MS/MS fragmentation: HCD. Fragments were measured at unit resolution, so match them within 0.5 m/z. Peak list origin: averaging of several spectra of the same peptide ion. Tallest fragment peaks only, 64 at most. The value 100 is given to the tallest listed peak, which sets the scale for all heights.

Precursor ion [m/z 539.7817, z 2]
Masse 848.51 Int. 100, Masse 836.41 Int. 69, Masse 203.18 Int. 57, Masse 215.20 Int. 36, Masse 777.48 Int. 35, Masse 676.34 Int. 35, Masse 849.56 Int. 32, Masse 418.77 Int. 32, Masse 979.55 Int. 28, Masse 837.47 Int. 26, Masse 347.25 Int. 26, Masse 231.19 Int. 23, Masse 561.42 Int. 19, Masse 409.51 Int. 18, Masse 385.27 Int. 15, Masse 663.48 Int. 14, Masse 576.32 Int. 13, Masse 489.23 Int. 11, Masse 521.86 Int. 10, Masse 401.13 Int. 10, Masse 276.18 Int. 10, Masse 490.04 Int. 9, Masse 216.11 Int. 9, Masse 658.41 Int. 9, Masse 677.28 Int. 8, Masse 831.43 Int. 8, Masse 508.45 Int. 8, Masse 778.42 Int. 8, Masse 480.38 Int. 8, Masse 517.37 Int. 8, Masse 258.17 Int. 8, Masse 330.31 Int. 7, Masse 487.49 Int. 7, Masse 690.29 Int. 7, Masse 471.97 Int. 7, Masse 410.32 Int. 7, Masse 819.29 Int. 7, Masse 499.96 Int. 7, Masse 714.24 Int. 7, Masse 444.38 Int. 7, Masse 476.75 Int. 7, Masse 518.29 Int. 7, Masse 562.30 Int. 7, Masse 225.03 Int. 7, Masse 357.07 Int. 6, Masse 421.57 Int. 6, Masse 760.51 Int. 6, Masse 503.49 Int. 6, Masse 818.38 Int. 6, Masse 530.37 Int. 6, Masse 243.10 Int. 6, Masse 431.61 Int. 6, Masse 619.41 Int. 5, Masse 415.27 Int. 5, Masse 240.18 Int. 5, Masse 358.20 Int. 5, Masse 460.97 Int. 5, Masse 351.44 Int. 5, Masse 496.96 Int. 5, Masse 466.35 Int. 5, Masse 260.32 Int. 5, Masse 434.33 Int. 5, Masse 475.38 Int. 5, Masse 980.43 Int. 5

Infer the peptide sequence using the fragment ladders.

In neutral form, the 2+ precursor at m/z 539.7817 has a mass of 1077.549 Da.

From the C-terminus, the y series, with water plus one proton (19.018) as its origin:
y2 260.32: +241.30 = possibly K/Q + L/I (order not shown)
y3 347.25: +86.93 = S
y4 434.33: +87.08 = S
y6 576.32: +141.99 = tentatively A + A
y7 663.48: +87.16 = S
y8 777.48: +114.00 = N
y9 848.51: +71.03 = A
y10 979.55: +131.04 = M
Delta mass, final y ion to intact peptide (MH+): 99.01 = V

b ladder from the N-terminus, baseline proton = 1.007:
b2 231.19: +230.18 = possibly D + D, or E + T, or M + V (order not shown)
b? 819.29: +588.10 = residues left unassigned
Remainder from the last b ion to MH+ minus water: 241.26 = possibly K/Q + L/I (order not shown)

So far the sequence reads VMANS<141.99>SS<241.30>, with masses in place of the unread parts.

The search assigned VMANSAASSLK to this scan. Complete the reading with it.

Gap 141.99 -> AA (142.074)
Gap 241.30 -> LK (241.179)
Its calculated mass is 1077.549 Da, and the precursor gives 1077.549.

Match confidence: 99%
Fragment annotation:
- y9, 848.51
- a2, 203.18
- y8, 777.48
- y9 13C, 849.56
- y10, 979.55
- y3, 347.25
- b2, 231.19
- y7, 663.48
- y6, 576.32
- y9-NH3, 831.43
- y8 13C, 778.42
- y3-NH3, 330.31
- b9, 819.29
- y8-NH3, 760.51
- y2, 260.32
- y4, 434.33
- y10 13C, 980.43